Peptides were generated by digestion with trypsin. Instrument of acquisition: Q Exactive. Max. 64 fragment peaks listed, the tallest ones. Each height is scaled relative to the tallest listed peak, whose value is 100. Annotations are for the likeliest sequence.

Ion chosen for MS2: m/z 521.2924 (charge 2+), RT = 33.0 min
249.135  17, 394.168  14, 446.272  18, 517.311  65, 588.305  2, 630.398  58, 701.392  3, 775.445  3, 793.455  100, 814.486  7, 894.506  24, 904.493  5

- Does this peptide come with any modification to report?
  None.

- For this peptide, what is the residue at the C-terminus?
  It is arginine (R).

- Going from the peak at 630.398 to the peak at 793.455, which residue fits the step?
  The spacing of 163.057 matches tyrosine (Y), whose residue mass is 163.063.

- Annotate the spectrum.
  y4	446.272
y5 +A	517.311
y6 +L	630.398
y7 +Y	793.455
y8 +T	894.506
y7-H2O	775.445

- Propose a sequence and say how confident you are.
  FTYLASAIR (confidence 99%)